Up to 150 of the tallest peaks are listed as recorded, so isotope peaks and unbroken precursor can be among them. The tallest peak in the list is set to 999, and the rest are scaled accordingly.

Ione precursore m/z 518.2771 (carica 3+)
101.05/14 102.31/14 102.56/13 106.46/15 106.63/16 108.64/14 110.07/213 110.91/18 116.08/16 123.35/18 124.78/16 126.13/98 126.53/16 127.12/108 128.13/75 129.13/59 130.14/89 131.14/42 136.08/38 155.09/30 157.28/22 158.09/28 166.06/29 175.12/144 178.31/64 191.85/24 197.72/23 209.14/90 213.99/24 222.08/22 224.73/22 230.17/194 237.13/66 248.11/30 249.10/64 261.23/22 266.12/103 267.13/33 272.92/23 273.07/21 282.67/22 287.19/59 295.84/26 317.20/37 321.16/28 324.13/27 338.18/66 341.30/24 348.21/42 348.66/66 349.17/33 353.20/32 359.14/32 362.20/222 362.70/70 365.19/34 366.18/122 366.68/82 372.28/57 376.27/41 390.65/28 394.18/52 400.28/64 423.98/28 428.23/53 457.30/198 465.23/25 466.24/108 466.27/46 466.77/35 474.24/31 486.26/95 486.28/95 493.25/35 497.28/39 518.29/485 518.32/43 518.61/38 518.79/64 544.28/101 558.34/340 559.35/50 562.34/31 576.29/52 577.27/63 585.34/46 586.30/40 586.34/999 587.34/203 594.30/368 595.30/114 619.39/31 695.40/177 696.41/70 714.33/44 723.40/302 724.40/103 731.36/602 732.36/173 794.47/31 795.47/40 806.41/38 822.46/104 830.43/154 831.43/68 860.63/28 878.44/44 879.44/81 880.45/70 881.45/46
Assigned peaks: 110.07: imm H, 126.13: tag reporter, 127.12: tag reporter, 128.13: tag reporter, 129.13: tag reporter, 130.14: tag reporter, 131.14: tag reporter, 136.08: imm Y, 158.09: y1-NH3, 175.12: y1, 209.14: int(HV-CO), 230.17: tag ion, 237.13: int(HV), 266.12: int(HQ), 267.13: int(HQ) isotope, 287.19: b1, 321.16: y2-NH3, 324.13: int(GEH), 338.18: y2, 353.20: b5-H2O++, 362.20: b5++, 362.70: b5++ isotope, 365.19: int(VHQ), 366.18: y5++, 366.68: y5++ isotope, 372.28: a2, 394.18: int(HQQ), 400.28: b2, 457.30: b3, 466.24: y3, 493.25: int(VHQQ), 558.34: a4, 559.35: a4 isotope, 576.29: y4-H2O, 577.27: y9++, 586.34: b4, 587.34: b4 isotope, 594.30: y4, 595.30: y4 isotope, 695.40: a5, 696.41: a5 isotope, 714.33: y5-NH3, 723.40: b5, 724.40: b5 isotope, 731.36: y5, 732.36: y5 isotope, 794.47: a6, 822.46: b6, 830.43: y6, 831.43: y6 isotope
Sequences that fit:
  [+229.1629]-GLGEHVHQQYR, probability 99%
Formula: C65[13C]4H106N21[15N]O19
Precursor mass error: -0.9 ppm
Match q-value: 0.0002
Taxon: Mus musculus
Cleavage: one end was not made by the enzyme

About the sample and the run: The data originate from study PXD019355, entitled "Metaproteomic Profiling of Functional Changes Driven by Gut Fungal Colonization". The sample was obtained from Mus musculus. Conditions of this sample: material: jejunal tissue. Proteins were cut into peptides with trypsin. These are HCD spectra acquired on Orbitrap Fusion Lumos.